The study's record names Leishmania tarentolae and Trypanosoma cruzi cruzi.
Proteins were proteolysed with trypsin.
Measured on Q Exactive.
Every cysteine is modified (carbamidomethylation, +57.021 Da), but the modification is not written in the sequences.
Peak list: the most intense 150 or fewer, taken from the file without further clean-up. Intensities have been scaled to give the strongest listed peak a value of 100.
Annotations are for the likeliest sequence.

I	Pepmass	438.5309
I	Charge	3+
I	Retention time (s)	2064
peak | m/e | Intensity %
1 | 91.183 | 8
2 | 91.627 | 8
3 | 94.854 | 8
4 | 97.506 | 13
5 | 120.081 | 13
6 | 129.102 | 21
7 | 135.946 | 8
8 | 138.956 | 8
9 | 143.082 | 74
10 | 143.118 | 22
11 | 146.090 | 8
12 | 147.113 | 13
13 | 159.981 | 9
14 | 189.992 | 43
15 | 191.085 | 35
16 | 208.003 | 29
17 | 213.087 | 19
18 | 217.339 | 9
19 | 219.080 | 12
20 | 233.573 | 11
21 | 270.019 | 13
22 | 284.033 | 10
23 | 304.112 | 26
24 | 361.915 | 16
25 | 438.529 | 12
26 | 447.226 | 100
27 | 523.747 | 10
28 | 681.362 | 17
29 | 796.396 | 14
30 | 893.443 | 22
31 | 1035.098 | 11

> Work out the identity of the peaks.
y1 +K = 147.113, y5 = 681.362, y6 +D = 796.396, y7 +P = 893.443, y7++ = 447.226, b2 +SM = 219.080, y1-H2O = 129.102, a2 = 191.085, prec+++ = 438.529

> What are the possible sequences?
1. SMSDPDSQYRK, 0.99